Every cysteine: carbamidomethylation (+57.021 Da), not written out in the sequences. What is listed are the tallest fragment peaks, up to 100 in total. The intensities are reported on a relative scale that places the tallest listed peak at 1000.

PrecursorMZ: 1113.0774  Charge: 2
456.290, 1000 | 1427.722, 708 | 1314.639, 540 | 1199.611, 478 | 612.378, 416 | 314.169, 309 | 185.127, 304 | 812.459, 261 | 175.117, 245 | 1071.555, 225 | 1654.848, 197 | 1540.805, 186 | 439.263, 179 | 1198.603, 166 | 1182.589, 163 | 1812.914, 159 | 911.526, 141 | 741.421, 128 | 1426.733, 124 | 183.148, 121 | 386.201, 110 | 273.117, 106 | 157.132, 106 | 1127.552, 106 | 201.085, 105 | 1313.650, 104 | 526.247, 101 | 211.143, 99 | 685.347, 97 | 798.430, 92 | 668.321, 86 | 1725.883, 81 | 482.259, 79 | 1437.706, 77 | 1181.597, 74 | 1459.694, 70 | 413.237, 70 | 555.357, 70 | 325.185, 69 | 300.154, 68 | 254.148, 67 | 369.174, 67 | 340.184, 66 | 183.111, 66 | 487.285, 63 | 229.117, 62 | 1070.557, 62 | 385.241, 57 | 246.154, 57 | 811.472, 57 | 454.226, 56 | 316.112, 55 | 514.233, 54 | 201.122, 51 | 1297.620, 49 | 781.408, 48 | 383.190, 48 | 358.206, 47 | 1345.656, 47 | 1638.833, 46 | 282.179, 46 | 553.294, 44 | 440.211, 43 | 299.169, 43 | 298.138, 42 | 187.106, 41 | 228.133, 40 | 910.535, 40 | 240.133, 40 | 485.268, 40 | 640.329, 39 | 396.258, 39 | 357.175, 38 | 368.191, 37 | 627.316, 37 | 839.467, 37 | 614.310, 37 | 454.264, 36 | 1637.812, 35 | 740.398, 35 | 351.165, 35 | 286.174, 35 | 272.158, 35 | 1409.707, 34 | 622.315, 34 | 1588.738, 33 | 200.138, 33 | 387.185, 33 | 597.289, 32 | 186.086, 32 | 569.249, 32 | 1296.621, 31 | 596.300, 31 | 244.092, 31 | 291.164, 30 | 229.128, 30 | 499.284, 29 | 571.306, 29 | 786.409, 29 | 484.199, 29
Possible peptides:
1. LAEVSANIIDQCVAQ[+0.9840]GVPLAR (0.99)
PTMs: deamidation on Q15; Precursor mass error: -5.4 ppm; Share of listed intensity explained: 75%; Bonds covered: 17 of 20; Protein match: succinate dehydrogenase (Fjoh_0676, A5FM52); Protein positions: 116-136; Precursor neutral mass: 2224.140 Da; Order not fixed by the main ion series: L1-A2, I9-D10, P18-L19
Ions assigned: 157.132: a2 | 175.117: y1 | 183.148: PL-CO internal | 185.127: b2 | 186.086: AN internal | 187.106: VS internal | 200.138: NI-CO internal | 201.085: AE internal | 201.122: EV-CO internal | 211.143: PL internal | 228.133: NI internal | 229.117: EV internal | 229.128: y2-NH3 | 244.092: DQ internal | 246.154: y2 | 254.148: GVP internal | 273.117: SAN internal | 282.179: PLA internal | 286.174: a3 | 299.169: ANI internal | 300.154: AEV internal | 314.169: b3 | 357.175: IDQ internal | 383.190: Q[+0.9840]GVP internal | 385.241: a4 | 386.201: SANI internal | 387.185: AEVS internal | 413.237: b4 | 439.263: y4-NH3 | 456.290: y4 | 482.259: b5-H2O | 553.294: b6-H2O | 555.357: y5 | 571.306: b6 | 612.378: y6 | 668.321: b7-NH3 | 685.347: b7 | 741.421: y7 | 781.408: b8-NH3 | 798.430: b8 | 812.459: y8 | 1071.555: y10 | 1182.589: y11-NH3 | 1199.611: y11 | 1296.621: b12-H2O | 1297.620: b12-H2O M+1 | 1314.639: b12 | 1409.707: y13-H2O | 1427.722: y13 | 1540.805: y14 | 1637.812: y15-NH3 | 1654.848: y15 | 1725.883: y16 | 1812.914: y17

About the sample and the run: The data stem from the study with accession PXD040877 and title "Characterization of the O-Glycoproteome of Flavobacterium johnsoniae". The sample analysed here came from Flavobacterium johnsoniae UW101. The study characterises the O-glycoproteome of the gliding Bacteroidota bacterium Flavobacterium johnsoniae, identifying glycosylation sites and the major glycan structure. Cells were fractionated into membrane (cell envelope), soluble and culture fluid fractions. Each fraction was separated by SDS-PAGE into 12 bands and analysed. Sample details: strain: UW101; material: soluble fraction; extract: SDS-PAGE gel bands, trypsin digest. Proteolysis: trypsin. Instrument | Orbitrap Fusion Lumos.